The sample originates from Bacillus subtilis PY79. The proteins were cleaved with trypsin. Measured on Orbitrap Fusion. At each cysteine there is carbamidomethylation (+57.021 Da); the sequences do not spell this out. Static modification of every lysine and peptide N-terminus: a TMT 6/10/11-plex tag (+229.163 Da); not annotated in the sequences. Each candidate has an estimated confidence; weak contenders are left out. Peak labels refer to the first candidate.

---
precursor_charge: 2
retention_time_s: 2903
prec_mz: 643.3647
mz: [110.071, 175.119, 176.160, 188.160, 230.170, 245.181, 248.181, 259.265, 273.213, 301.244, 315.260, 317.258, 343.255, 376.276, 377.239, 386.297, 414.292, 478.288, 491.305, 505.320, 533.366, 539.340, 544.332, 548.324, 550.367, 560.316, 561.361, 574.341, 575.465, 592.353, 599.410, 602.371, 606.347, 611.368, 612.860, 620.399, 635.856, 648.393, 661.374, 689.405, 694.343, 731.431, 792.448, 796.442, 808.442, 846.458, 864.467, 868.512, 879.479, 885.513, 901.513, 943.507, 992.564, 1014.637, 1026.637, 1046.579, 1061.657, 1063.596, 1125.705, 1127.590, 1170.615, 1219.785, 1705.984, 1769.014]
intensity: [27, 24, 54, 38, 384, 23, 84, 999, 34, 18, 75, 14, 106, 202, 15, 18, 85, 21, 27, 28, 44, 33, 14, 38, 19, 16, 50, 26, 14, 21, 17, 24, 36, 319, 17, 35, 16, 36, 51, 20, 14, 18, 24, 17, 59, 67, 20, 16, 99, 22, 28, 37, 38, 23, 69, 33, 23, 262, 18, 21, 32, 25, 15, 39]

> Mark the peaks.
whole tag at 230.170, a1 at 315.260, b1 at 343.255, y1 at 376.276, a2 at 386.297, b2 at 414.292, y2 at 491.305, a3 at 533.366, b3 at 561.361, y3-CH4SO at 574.341, prec-CH4SO++ at 611.368, a4 at 620.399, b4 at 648.393, y4-CH4SO at 661.374, b5-CH4SO at 731.431, y5-CH4SO at 808.442, b6-CH4SO at 846.458, y6-CH4SO at 879.479

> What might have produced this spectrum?
LAFSM(+15.99)DK - 99%